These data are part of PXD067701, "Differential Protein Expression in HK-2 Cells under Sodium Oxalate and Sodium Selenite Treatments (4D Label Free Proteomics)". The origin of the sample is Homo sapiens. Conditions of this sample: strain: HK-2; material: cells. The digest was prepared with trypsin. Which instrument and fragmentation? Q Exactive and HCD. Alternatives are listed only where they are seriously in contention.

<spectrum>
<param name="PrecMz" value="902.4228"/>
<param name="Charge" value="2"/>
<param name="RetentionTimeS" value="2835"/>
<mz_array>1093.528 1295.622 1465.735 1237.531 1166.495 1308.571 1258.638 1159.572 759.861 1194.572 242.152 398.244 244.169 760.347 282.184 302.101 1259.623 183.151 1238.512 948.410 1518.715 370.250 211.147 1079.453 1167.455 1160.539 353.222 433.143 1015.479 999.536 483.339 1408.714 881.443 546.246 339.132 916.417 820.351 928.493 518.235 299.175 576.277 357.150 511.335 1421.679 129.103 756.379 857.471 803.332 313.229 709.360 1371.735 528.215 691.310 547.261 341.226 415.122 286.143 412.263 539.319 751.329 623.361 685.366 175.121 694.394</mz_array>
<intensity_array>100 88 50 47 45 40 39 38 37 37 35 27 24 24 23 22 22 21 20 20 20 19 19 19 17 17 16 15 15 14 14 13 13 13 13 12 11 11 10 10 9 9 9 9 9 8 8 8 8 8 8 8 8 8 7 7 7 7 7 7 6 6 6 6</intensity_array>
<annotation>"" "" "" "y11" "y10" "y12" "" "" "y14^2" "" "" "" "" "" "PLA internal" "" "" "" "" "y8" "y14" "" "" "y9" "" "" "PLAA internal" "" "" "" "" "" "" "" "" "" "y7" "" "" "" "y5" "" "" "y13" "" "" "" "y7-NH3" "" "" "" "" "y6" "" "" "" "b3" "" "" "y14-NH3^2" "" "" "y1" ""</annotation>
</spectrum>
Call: DGLPLAASMQEDEQSGR
Confidence in the match: 99%
Next best: none close
Molecular formula: C72H118N22O30S; Calculated monoisotopic mass: 1802.8105 Da; Precursor error: +11.4 ppm; Matched intensity: 27%; Cleavages seen: 11 of 16; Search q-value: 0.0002; Neutral mass: 1802.831 Da; Termini: one end was not made by the enzyme